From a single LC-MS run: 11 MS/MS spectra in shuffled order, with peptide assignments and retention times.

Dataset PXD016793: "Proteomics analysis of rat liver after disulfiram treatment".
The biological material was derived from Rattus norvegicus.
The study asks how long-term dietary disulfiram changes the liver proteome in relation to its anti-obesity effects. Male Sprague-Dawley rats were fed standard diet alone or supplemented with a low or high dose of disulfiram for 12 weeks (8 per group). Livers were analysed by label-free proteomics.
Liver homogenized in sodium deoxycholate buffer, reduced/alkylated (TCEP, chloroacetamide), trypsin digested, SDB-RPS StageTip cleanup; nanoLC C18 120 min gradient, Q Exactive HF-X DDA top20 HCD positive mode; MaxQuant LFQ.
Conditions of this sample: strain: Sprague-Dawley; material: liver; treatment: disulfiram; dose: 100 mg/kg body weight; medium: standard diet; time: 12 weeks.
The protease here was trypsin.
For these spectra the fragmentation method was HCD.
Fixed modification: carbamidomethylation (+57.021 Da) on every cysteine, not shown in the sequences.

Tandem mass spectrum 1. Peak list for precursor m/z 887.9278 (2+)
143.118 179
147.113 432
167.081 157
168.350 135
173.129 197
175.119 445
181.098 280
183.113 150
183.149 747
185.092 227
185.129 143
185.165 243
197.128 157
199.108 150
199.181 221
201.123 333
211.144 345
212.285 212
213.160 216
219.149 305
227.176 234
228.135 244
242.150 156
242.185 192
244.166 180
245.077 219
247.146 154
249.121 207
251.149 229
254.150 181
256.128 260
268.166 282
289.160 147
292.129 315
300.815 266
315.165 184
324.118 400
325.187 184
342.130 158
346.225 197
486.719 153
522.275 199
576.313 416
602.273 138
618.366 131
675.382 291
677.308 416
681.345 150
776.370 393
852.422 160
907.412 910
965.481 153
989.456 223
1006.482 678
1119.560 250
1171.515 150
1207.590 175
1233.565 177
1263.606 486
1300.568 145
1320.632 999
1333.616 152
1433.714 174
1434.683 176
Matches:
1) EDPLGGSLVMVCDINR: almost certain
Identified fragments:
143.118 179 none
147.113 432 none
167.081 157 none
168.350 135 none
173.129 197 none
175.119 445 y1+
181.098 280 none
183.113 150 none
183.149 747 none
185.092 227 none
185.129 143 none
185.165 243 none
197.128 157 none
199.108 150 none
199.181 221 none
201.123 333 none
211.144 345 none
212.285 212 none
213.160 216 none
219.149 305 none
227.176 234 none
228.135 244 LGG internal
242.150 156 none
242.185 192 none
244.166 180 none
245.077 219 b2+
247.146 154 none
249.121 207 none
251.149 229 none
254.150 181 none
256.128 260 none
268.166 282 PLG internal
289.160 147 y2+
292.129 315 none
300.815 266 none
315.165 184 LGGS internal
324.118 400 b3-H2O+
325.187 184 PLGG internal
342.130 158 b3+
346.225 197 none
486.719 153 none
522.275 199 none
576.313 416 none
602.273 138 none
618.366 131 none
675.382 291 none
677.308 416 y5+
681.345 150 none
776.370 393 y6+
852.422 160 none
907.412 910 y7+
965.481 153 none
989.456 223 y8-NH3+
1006.482 678 y8+
1119.560 250 y9+
1171.515 150 none
1207.590 175 none
1233.565 177 none
1263.606 486 y11+
1300.568 145 none
1320.632 999 y12+
1333.616 152 none
1433.714 174 y13+
1434.683 176 none
RT: 122.1 min

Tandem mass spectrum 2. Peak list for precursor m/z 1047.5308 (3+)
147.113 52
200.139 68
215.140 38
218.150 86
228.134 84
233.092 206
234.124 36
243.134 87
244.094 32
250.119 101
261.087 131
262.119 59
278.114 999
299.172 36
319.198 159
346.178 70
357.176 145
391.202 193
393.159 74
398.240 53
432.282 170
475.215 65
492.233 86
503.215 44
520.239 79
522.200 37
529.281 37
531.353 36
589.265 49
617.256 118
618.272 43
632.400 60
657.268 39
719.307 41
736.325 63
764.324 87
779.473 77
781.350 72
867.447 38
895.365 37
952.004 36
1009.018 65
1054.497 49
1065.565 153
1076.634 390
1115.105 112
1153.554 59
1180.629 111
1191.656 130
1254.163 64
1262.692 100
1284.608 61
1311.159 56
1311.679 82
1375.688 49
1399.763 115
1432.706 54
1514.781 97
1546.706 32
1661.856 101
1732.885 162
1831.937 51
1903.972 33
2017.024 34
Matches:
1) YNLENFMVINAVAFDHADPSIFTVLTAK: almost certain
Identified fragments:
147.113 52 y1+
200.139 68 y2-H2O+
215.140 38 LT internal
218.150 86 y2+
228.134 84 NL internal
233.092 206 none
234.124 36 NF-CO internal
243.134 87 LE internal
244.094 32 EN internal
250.119 101 a2+
261.087 131 b2-NH3+
262.119 59 NF internal
278.114 999 b2+
299.172 36 INA internal
319.198 159 y3+
346.178 70 none
357.176 145 NLE internal
391.202 193 b3+
393.159 74 NFM internal
398.240 53 VINA internal
432.282 170 y4+
475.215 65 none
492.233 86 none
503.215 44 b4-NH3+
520.239 79 b4+
522.200 37 ENFM internal
529.281 37 none
531.353 36 y5+
589.265 49 none
617.256 118 b5-NH3+
618.272 43 none
632.400 60 y6+
657.268 39 none
719.307 41 none
736.325 63 none
764.324 87 b6-NH3+
779.473 77 y7+
781.350 72 b6+
867.447 38 none
895.365 37 b7-NH3+
952.004 36 y18++
1009.018 65 y19++
1054.497 49 none
1065.565 153 y20++
1076.634 390 y10+
1115.105 112 y21++
1153.554 59 none
1180.629 111 y22++
1191.656 130 y11+
1254.163 64 y23++
1262.692 100 y12+
1284.608 61 none
1311.159 56 y24++
1311.679 82 none
1375.688 49 y25++
1399.763 115 y13+
1432.706 54 none
1514.781 97 y14+
1546.706 32 none
1661.856 101 y15+
1732.885 162 y16+
1831.937 51 y17+
1903.972 33 none
2017.024 34 y19+
RT: 135.9 min

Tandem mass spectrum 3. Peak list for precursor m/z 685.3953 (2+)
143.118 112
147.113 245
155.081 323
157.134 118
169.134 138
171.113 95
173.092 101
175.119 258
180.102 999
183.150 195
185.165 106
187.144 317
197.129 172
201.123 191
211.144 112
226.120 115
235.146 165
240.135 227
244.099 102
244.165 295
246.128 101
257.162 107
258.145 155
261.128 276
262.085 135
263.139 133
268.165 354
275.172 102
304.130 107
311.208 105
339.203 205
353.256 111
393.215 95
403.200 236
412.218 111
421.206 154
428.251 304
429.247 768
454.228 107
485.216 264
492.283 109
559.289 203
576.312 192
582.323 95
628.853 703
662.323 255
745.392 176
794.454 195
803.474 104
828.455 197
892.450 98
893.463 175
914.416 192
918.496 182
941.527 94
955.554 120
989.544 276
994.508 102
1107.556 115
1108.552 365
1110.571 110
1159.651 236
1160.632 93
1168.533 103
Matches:
1) IPGLADKVFPGQK: almost certain
Identified fragments:
143.118 112 none
147.113 245 y1+
155.081 323 none
157.134 118 none
169.134 138 none
171.113 95 none
173.092 101 none
175.119 258 none
180.102 999 none
183.150 195 a2+
185.165 106 none
187.144 317 none
197.129 172 none
201.123 191 none
211.144 112 b2+
226.120 115 none
235.146 165 none
240.135 227 none
244.099 102 none
244.165 295 none
246.128 101 none
257.162 107 y2-H2O+
258.145 155 y2-NH3+
261.128 276 none
262.085 135 none
263.139 133 none
268.165 354 b3+
275.172 102 y2+
304.130 107 none
311.208 105 none
339.203 205 b7-H2O++
353.256 111 none
393.215 95 none
403.200 236 none
412.218 111 y4-NH3+
421.206 154 none
428.251 304 LADK internal
429.247 768 y4+
454.228 107 PGLAD internal
485.216 264 none
492.283 109 none
559.289 203 y5-NH3+
576.312 192 y5+
582.323 95 PGLADK internal
628.853 703 y12++
662.323 255 none
745.392 176 none
794.454 195 none
803.474 104 y7+
828.455 197 none
892.450 98 none
893.463 175 none
914.416 192 none
918.496 182 y8+
941.527 94 b9+
955.554 120 none
989.544 276 y9+
994.508 102 none
1107.556 115 none
1108.552 365 none
1110.571 110 none
1159.651 236 y11+
1160.632 93 none
1168.533 103 none
RT: 88.1 min

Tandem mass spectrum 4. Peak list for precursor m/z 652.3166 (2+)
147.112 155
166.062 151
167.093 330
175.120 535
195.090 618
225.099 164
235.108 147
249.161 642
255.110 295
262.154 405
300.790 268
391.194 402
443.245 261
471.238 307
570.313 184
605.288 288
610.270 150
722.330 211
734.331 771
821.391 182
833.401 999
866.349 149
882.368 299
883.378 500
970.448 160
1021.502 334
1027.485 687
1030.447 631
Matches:
1) YLGHVEVDESR: almost certain
Identified fragments:
147.112 155 none
166.062 151 none
167.093 330 GH-CO internal
175.120 535 y1+
195.090 618 GH internal
225.099 164 none
235.108 147 none
249.161 642 a2+
255.110 295 none
262.154 405 y2+
300.790 268 none
391.194 402 y3+
443.245 261 a4+
471.238 307 b4+
570.313 184 b5+
605.288 288 y5+
610.270 150 none
722.330 211 none
734.331 771 y6+
821.391 182 none
833.401 999 y7+
866.349 149 none
882.368 299 none
883.378 500 none
970.448 160 y8+
1021.502 334 none
1027.485 687 y9+
1030.447 631 none
RT: 49.2 min

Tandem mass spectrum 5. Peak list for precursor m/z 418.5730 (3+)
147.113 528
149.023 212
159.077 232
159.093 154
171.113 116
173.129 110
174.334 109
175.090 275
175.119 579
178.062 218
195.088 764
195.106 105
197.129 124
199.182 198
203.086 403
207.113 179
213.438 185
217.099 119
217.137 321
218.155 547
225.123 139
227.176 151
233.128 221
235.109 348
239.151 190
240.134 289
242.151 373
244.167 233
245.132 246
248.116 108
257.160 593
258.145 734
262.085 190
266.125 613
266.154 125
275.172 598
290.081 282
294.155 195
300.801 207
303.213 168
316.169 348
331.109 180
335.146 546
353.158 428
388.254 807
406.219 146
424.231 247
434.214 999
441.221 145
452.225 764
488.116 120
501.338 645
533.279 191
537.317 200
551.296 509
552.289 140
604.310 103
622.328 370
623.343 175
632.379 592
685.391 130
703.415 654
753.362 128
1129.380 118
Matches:
1) GHASVVAMLLQK: almost certain
Identified fragments:
147.113 528 y1+
149.023 212 none
159.077 232 AS internal
159.093 154 none
171.113 116 VA internal
173.129 110 none
174.334 109 none
175.090 275 AM-CO internal
175.119 579 none
178.062 218 none
195.088 764 b2+
195.106 105 none
197.129 124 none
199.182 198 LL-CO internal
203.086 403 AM internal
207.113 179 none
213.438 185 none
217.099 119 none
217.137 321 ML-CO internal
218.155 547 none
225.123 139 none
227.176 151 LL internal
233.128 221 none
235.109 348 none
239.151 190 none
240.134 289 none
242.151 373 LQ internal
244.167 233 none
245.132 246 ML internal
248.116 108 b3-H2O+
257.160 593 y2-H2O+
258.145 734 y2-NH3+
262.085 190 none
266.125 613 b3+
266.154 125 none
275.172 598 y2+
290.081 282 none
294.155 195 none
300.801 207 none
303.213 168 none
316.169 348 AML internal
331.109 180 none
335.146 546 b4-H2O+
353.158 428 b4+
388.254 807 y3+
406.219 146 none
424.231 247 a5+
434.214 999 b5-H2O+
441.221 145 none
452.225 764 b5+
488.116 120 none
501.338 645 y4+
533.279 191 b6-H2O+
537.317 200 none
551.296 509 b6+
552.289 140 none
604.310 103 b7-H2O+
622.328 370 b7+
623.343 175 none
632.379 592 y5+
685.391 130 none
703.415 654 y6+
753.362 128 b8+
1129.380 118 none
RT: 97.0 min

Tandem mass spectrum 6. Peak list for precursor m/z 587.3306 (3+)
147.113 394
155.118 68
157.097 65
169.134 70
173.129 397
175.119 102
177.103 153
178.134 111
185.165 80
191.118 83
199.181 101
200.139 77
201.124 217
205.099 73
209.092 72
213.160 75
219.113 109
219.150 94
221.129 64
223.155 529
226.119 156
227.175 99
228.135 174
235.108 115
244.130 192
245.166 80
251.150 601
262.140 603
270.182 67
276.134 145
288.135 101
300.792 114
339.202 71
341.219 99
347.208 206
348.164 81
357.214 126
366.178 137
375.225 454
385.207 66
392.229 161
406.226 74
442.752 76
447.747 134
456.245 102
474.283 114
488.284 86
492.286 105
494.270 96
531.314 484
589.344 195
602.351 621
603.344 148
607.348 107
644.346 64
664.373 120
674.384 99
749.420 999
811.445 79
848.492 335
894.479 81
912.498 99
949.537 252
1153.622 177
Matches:
1) HLDKLGFTVFAGVLDK: almost certain
Identified fragments:
147.113 394 y1+
155.118 68 none
157.097 65 GV internal
169.134 70 none
173.129 397 TV-CO internal
175.119 102 none
177.103 153 none
178.134 111 none
185.165 80 VL-CO internal
191.118 83 FA-CO internal
199.181 101 none
200.139 77 none
201.124 217 TV internal
205.099 73 none
209.092 72 none
213.160 75 VL internal
219.113 109 FA internal
219.150 94 none
221.129 64 none
223.155 529 a2+
226.119 156 none
227.175 99 none
228.135 174 AGV internal
235.108 115 none
244.130 192 y2-H2O+
245.166 80 none
251.150 601 b2+
262.140 603 y2+
270.182 67 GVL internal
276.134 145 FAG internal
288.135 101 none
300.792 114 none
339.202 71 none
341.219 99 AGVL internal
347.208 206 none
348.164 81 b3-H2O+
357.214 126 y3-H2O+
366.178 137 b3+
375.225 454 y3+
385.207 66 GVLD internal
392.229 161 none
406.226 74 b7++
442.752 76 none
447.747 134 b8-H2O++
456.245 102 none
474.283 114 none
488.284 86 none
492.286 105 none
494.270 96 b4+
531.314 484 y5+
589.344 195 b5-H2O+
602.351 621 y6+
603.344 148 none
607.348 107 b5+
644.346 64 none
664.373 120 b6+
674.384 99 none
749.420 999 y7+
811.445 79 b7+
848.492 335 y8+
894.479 81 b8-H2O+
912.498 99 b8+
949.537 252 y9+
1153.622 177 y11+
RT: 125.3 min

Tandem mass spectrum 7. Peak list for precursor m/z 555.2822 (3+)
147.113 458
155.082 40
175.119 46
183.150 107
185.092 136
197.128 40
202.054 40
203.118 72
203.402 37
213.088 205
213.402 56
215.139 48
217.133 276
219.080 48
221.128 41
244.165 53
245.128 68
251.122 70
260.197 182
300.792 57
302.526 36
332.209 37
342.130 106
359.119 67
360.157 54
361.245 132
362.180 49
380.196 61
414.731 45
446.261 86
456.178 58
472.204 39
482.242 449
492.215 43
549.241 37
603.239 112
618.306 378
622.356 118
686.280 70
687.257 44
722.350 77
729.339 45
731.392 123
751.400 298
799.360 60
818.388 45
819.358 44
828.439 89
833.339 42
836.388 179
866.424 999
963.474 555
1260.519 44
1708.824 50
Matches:
1) ELHLNDNPLGDEGLK: almost certain
Identified fragments:
147.113 458 y1+
155.082 40 none
175.119 46 none
183.150 107 none
185.092 136 none
197.128 40 none
202.054 40 none
203.118 72 none
203.402 37 none
213.088 205 none
213.402 56 none
215.139 48 a2+
217.133 276 none
219.080 48 none
221.128 41 none
244.165 53 none
245.128 68 none
251.122 70 none
260.197 182 y2+
300.792 57 none
302.526 36 none
332.209 37 none
342.130 106 none
359.119 67 GDEG internal
360.157 54 none
361.245 132 none
362.180 49 b3-H2O+
380.196 61 b3+
414.731 45 y8++
446.261 86 y4+
456.178 58 none
472.204 39 none
482.242 449 none
492.215 43 none
549.241 37 none
603.239 112 none
618.306 378 y6+
622.356 118 none
686.280 70 none
687.257 44 none
722.350 77 b6+
729.339 45 none
731.392 123 y7+
751.400 298 none
799.360 60 none
818.388 45 b7-H2O+
819.358 44 b7-NH3+
828.439 89 y8+
833.339 42 none
836.388 179 b7+
866.424 999 none
963.474 555 none
1260.519 44 none
1708.824 50 none
Further peaks fit a co-eluting peptide: FPDENFTLK, charge 2, m/z 555.78; its peaks: 245.128 -> b2+, 360.157 -> b3+, 361.245 -> y3+, 603.239 -> b5+, 622.356 -> y5+, 751.400 -> y6+, 866.424 -> y7+, 963.474 -> y8+
RT: 91.3 min

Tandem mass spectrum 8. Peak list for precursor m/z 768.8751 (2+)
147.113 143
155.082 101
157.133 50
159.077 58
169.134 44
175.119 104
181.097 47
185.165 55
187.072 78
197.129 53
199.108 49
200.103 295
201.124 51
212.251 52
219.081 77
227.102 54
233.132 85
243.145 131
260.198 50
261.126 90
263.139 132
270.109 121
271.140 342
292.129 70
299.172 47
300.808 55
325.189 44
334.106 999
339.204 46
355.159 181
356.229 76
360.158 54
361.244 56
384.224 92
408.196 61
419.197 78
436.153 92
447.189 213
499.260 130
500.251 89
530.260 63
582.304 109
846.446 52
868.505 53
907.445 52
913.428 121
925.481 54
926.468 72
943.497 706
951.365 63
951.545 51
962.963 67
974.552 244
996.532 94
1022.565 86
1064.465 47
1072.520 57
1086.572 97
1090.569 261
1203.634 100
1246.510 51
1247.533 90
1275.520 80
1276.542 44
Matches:
1) DAM(ox)LFPSFIHSQK: highly likely
Identified fragments:
147.113 143 y1+
155.082 101 none
157.133 50 none
159.077 58 a2+
169.134 44 none
175.119 104 none
181.097 47 none
185.165 55 none
187.072 78 b2+
197.129 53 none
199.108 49 none
200.103 295 none
201.124 51 none
212.251 52 none
219.081 77 none
227.102 54 none
233.132 85 none
243.145 131 none
260.198 50 none
261.126 90 none
263.139 132 none
270.109 121 b3-CH4SO+
271.140 342 none
292.129 70 none
299.172 47 none
300.808 55 none
325.189 44 none
334.106 999 b3+
339.204 46 none
355.159 181 none
356.229 76 none
360.158 54 none
361.244 56 none
384.224 92 none
408.196 61 M(ox)LF internal
419.197 78 a4+
436.153 92 none
447.189 213 b4+
499.260 130 y4+
500.251 89 none
530.260 63 b5-CH4SO+
582.304 109 PSFIH internal
846.446 52 y7+
868.505 53 none
907.445 52 none
913.428 121 none
925.481 54 y8-H2O+
926.468 72 y8-NH3+
943.497 706 y8+
951.365 63 none
951.545 51 none
962.963 67 none
974.552 244 none
996.532 94 none
1022.565 86 none
1064.465 47 none
1072.520 57 none
1086.572 97 none
1090.569 261 y9+
1203.634 100 none
1246.510 51 none
1247.533 90 none
1275.520 80 none
1276.542 44 none
RT: 107.0 min

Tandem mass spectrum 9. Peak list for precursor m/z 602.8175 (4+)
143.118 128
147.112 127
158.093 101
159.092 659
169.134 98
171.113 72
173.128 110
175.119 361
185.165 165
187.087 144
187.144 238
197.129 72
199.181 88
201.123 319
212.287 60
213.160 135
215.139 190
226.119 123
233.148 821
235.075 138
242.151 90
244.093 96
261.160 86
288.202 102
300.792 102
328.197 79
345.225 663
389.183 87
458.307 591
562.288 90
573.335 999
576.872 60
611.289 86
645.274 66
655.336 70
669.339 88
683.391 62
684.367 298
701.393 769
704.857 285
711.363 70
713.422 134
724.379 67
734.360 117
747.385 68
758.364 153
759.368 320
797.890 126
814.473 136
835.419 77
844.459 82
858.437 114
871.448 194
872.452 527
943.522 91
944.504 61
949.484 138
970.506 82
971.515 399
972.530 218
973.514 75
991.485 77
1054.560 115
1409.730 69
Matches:
1) M(ox)STLLIHHPQYAWLQDLGLR: almost certain
Identified fragments:
143.118 128 LG-CO internal
147.112 127 none
158.093 101 y1-NH3+
159.092 659 Imm-W
169.134 98 none
171.113 72 LG internal
173.128 110 none
175.119 361 y1+
185.165 165 none
187.087 144 none
187.144 238 TL-CO internal
197.129 72 TL-H2O internal
199.181 88 none
201.123 319 none
212.287 60 none
213.160 135 none
215.139 190 TL internal
226.119 123 PQ internal
233.148 821 none
235.075 138 b2+
242.151 90 LQ internal
244.093 96 QD internal
261.160 86 none
288.202 102 y2+
300.792 102 none
328.197 79 y3-NH3+
345.225 663 y3+
389.183 87 PQY internal
458.307 591 y4+
562.288 90 b5+
573.335 999 y5+
576.872 60 none
611.289 86 none
645.274 66 none
655.336 70 none
669.339 88 b11++
683.391 62 y6-H2O+
684.367 298 y6-NH3+
701.393 769 y6+
704.857 285 b12++
711.363 70 none
713.422 134 none
724.379 67 none
734.360 117 none
747.385 68 none
758.364 153 none
759.368 320 none
797.890 126 b13++
814.473 136 y7+
835.419 77 none
844.459 82 none
858.437 114 y14-H2O++
871.448 194 none
872.452 527 none
943.522 91 none
944.504 61 none
949.484 138 b8+
970.506 82 none
971.515 399 y16-H2O++
972.530 218 none
973.514 75 none
991.485 77 none
1054.560 115 y9-NH3+
1409.730 69 none
RT: 126.4 min

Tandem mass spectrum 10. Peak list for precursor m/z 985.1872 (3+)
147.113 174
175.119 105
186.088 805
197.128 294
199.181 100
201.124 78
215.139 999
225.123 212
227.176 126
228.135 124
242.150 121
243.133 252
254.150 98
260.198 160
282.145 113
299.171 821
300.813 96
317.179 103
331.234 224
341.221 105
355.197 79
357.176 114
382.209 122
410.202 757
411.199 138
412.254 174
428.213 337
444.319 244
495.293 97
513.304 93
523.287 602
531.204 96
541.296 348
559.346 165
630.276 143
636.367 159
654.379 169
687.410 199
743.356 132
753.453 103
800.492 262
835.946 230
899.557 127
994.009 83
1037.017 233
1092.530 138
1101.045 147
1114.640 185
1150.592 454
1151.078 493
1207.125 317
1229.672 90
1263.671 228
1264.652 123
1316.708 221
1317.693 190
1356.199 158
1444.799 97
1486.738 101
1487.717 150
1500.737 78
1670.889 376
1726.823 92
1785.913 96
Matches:
1) EIGQLIVQSAEDPEKSDSQVIQDIALK: almost certain
Identified fragments:
147.113 174 y1+
175.119 105 none
186.088 805 GQ internal
197.128 294 none
199.181 100 LI-CO internal
201.124 78 none
215.139 999 a2+
225.123 212 b2-H2O+
227.176 126 LI internal
228.135 124 VQ internal
242.150 121 QL internal
243.133 252 b2+
254.150 98 none
260.198 160 y2+
282.145 113 b3-H2O+
299.171 821 IGQ internal
300.813 96 none
317.179 103 none
331.234 224 y3+
341.221 105 none
355.197 79 PEK internal
357.176 114 IQD internal
382.209 122 none
410.202 757 b4-H2O+
411.199 138 none
412.254 174 IGQL internal
428.213 337 b4+
444.319 244 y4+
495.293 97 none
513.304 93 a5+
523.287 602 b5-H2O+
531.204 96 none
541.296 348 b5+
559.346 165 y5+
630.276 143 none
636.367 159 b6-H2O+
654.379 169 b6+
687.410 199 y6+
743.356 132 none
753.453 103 b7+
800.492 262 y7+
835.946 230 y15++
899.557 127 y8+
994.009 83 none
1037.017 233 y19++
1092.530 138 y20-NH3++
1101.045 147 y20++
1114.640 185 y10+
1150.592 454 y21++
1151.078 493 none
1207.125 317 y22++
1229.672 90 y11+
1263.671 228 y23++
1264.652 123 none
1316.708 221 y12+
1317.693 190 none
1356.199 158 y25++
1444.799 97 y13+
1486.738 101 none
1487.717 150 none
1500.737 78 none
1670.889 376 y15+
1726.823 92 none
1785.913 96 y16+
RT: 131.3 min

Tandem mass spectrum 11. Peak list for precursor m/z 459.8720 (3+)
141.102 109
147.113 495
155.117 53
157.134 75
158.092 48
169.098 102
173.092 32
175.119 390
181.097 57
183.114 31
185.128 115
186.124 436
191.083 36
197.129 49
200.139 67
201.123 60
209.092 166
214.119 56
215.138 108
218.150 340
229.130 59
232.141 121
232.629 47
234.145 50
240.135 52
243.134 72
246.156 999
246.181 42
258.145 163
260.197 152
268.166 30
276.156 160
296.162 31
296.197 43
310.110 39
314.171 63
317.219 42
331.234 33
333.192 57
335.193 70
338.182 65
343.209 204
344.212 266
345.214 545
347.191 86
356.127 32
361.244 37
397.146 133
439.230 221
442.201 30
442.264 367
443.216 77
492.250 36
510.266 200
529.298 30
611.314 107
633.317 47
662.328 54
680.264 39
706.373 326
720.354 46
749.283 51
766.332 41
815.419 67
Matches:
1) DGHSPEGSTATYR: almost certain
Identified fragments:
141.102 109 none
147.113 495 none
155.117 53 none
157.134 75 none
158.092 48 y1-NH3+
169.098 102 none
173.092 32 none
175.119 390 y1+
181.097 57 none
183.114 31 none
185.128 115 none
186.124 436 none
191.083 36 none
197.129 49 none
200.139 67 none
201.123 60 none
209.092 166 none
214.119 56 none
215.138 108 none
218.150 340 none
229.130 59 none
232.141 121 none
232.629 47 none
234.145 50 none
240.135 52 none
243.134 72 none
246.156 999 none
246.181 42 none
258.145 163 none
260.197 152 none
268.166 30 none
276.156 160 none
296.162 31 none
296.197 43 none
310.110 39 b3+
314.171 63 none
317.219 42 none
331.234 33 none
333.192 57 none
335.193 70 none
338.182 65 y2+
343.209 204 none
344.212 266 none
345.214 545 none
347.191 86 none
356.127 32 none
361.244 37 none
397.146 133 b4+
439.230 221 y3+
442.201 30 none
442.264 367 none
443.216 77 none
492.250 36 y4-H2O+
510.266 200 y4+
529.298 30 none
611.314 107 y5+
633.317 47 none
662.328 54 none
680.264 39 b7+
706.373 326 none
720.354 46 none
749.283 51 b8-H2O+
766.332 41 none
815.419 67 none
RT: 28.6 min